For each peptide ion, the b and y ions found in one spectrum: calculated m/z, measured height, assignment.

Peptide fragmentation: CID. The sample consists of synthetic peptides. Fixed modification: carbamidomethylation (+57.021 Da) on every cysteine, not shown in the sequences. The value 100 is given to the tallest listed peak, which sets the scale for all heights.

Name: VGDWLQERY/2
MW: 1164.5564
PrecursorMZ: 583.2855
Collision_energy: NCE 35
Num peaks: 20
157.10 1 b2
182.08 3 y1
272.12 18 b3
298.15 1 y4 2+
338.18 21 y2
447.73 6 y6 2+
458.20 17 b4
467.22 47 y3
492.75 61 b8 2+
505.24 9 y7 2+
533.75 4 y8 2+
571.29 34 b5
595.28 100 y4
699.35 13 b6
708.37 70 y5
828.39 8 b7
894.45 25 y6
984.49 7 b8
1009.47 14 y7
1066.50 15 y8

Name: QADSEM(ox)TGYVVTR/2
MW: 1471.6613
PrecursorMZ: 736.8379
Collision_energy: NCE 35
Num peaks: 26
276.17 37 y2
315.13 4 b3
375.24 88 y3
398.22 1 y7 2+
402.16 3 b4
474.30 100 y4
531.20 6 b5
536.26 3 y9 2+
579.78 8 y10 2+
637.29 34 y11 2+
637.37 34 y5
672.81 4 y12 2+
678.24 9 b6
694.39 70 y6
779.29 6 b7
795.44 62 y7
836.31 3 b8
942.47 54 y8
999.37 15 b9
1071.51 14 y9
1098.44 21 b10
1158.55 18 y10
1197.51 13 b11
1273.57 24 y11
1298.56 3 b12
1344.61 2 y12

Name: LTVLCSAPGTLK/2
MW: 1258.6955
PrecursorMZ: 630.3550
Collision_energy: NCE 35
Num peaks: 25
215.14 4 b2
260.20 4 y2
314.21 11 b3
337.20 1 y7 2+
361.24 2 y3
417.21 7 y8 2+
418.27 4 y4
427.29 18 b4
473.75 13 y9 2+
515.32 80 y5
523.29 41 y10 2+
573.81 7 y11 2+
586.36 27 y6
587.32 20 b5
673.39 55 y7
674.35 22 b6
745.39 21 b7
833.42 100 y8
842.44 1 b8
899.47 2 b9
946.50 49 y9
1000.51 6 b10
1045.57 22 y10
1113.60 5 b11
1146.62 1 y11

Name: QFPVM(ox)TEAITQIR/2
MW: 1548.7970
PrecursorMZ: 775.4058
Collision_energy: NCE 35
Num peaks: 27
276.13 4 b2
288.20 5 y2
351.22 1 y6 2+
373.19 2 b3
416.26 6 y3
466.26 3 y8 2+
472.26 3 b4
517.31 38 y4
539.78 4 y9 2+
619.29 1 b5
630.39 11 y5
637.84 100 y11 2+
701.43 13 y6
711.38 16 y12 2+
720.34 1 b6
830.47 7 y7
849.38 2 b7
920.42 2 b8
931.52 15 y8
1033.50 4 b9
1078.56 8 y9
1134.55 1 b10
1177.62 3 y10
1262.61 1 b11
1274.68 29 y11
1375.69 2 b12
1421.75 3 y12

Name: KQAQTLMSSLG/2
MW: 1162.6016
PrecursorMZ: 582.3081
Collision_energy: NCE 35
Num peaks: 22
189.12 10 y2
257.16 1 b2
276.16 4 y3
279.16 1 b5 2+
328.20 4 b3
363.19 18 y4
401.22 4 b7 2+
444.73 3 b8 2+
456.26 17 b4
488.25 16 b9 2+
494.23 22 y5
544.79 100 b10 2+
557.30 93 b5
607.31 10 y6
670.39 28 b6
708.36 13 y7
801.43 53 b7
836.42 6 y8
888.46 18 b8
907.46 5 y9
975.49 38 b9
1035.51 1 y10

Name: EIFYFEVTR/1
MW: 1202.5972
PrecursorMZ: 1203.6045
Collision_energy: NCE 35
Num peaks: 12
375.24 17 y3
390.20 5 b3
504.28 5 y4
553.27 8 b4
651.35 10 y5
700.33 5 b5
814.41 13 y6
829.38 14 b6
928.45 7 b7
961.48 14 y7
1029.49 2 b8
1074.56 100 y8

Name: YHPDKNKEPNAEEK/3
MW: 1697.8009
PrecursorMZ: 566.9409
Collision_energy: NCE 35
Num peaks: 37
238.62 1 y4 2+
257.11 1 b4 2+
276.16 2 y2
295.64 1 y5 2+
301.13 28 b2
321.16 1 b5 2+
344.17 1 y6 2+
398.18 1 b3
405.20 1 y3
408.69 1 y7 2+
442.22 1 b7 2+
472.74 1 y8 2+
476.24 1 y4
506.75 5 b8 2+
513.21 4 b4
529.76 1 y9 2+
555.27 1 b9 2+
590.28 1 y5
593.81 5 y10 2+
612.29 1 b10 2+
641.30 1 b5
647.81 1 b11 2+
651.32 1 y11 2+
687.33 8 y6
699.85 100 y12 2+
712.33 9 b12 2+
755.35 1 b6
768.38 1 y13 2+
776.85 2 b13 2+
816.37 2 y7
883.44 1 b7
944.47 1 y8
1012.48 1 b8
1058.51 1 y9
1186.61 1 y10
1301.63 1 y11
1398.69 1 y12

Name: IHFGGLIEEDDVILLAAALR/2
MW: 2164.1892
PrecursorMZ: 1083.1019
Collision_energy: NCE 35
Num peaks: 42
359.24 5 y3
398.22 19 b3
430.28 13 y4
455.24 3 b4
501.31 35 y5
512.26 13 b5
556.27 1 b10 2+
613.79 1 b11 2+
614.40 24 y6
625.35 49 b6
714.39 1 y13 2+
727.48 36 y7
738.43 55 b7
770.93 1 y14 2+
840.57 28 y8
855.99 1 y16 2+
867.47 32 b8
868.47 16 b16 2+
884.50 1 y17 2+
939.50 29 b18 2+
939.63 29 y9
958.03 14 y18 2+
996.51 24 b9
1054.66 30 y10
1111.54 17 b10
1169.69 34 y11
1226.57 15 b11
1298.73 59 y12
1325.64 18 b12
1427.77 100 y13
1438.72 17 b13
1540.86 58 y14
1551.81 18 b14
1653.94 9 y15
1664.89 18 b15
1710.96 15 y16
1735.93 11 b16
1767.99 27 y17
1806.96 5 b17
1878.00 2 b18
1915.05 42 y18
1991.08 4 b19